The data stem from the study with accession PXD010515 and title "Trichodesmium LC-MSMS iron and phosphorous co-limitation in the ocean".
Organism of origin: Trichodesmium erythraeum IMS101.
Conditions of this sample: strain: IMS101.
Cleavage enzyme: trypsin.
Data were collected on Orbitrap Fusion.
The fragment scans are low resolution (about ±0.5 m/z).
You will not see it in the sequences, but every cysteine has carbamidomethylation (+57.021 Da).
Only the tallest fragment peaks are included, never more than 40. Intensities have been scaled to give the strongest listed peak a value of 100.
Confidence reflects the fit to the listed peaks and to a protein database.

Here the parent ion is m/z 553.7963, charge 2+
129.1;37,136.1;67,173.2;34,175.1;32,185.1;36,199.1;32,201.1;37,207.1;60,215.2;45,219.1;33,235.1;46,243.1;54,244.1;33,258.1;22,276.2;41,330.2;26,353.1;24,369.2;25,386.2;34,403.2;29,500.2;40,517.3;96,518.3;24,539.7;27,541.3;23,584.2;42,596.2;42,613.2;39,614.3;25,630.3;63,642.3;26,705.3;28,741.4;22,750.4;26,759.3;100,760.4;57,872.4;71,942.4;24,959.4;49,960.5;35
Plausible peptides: {"FSIEINQQK": 0.99}
Mods: none | Chemical formula: C49H79N13O16 | Precursor mass error: +1.1 ppm | Explained intensity: 43% | Backbone bonds with an ion: 6 of 8 | Source protein: histidine kinase (Tery_4749, Q10VL9) | Taxon: Trichodesmium erythraeum
Ion assignments:
m/z 403.2: y3
m/z 517.3: y4
m/z 630.3: y5
m/z 759.3: y6
m/z 872.4: y7
m/z 959.4: y8
m/z 235.1: b2
m/z 258.1: y2-NH3
m/z 741.4: y6-H2O
m/z 330.2: b3-H2O
m/z 207.1: a2
m/z 942.4: b8-H2O or y8-NH3
m/z 518.3: y4 isotope
m/z 760.4: y6 isotope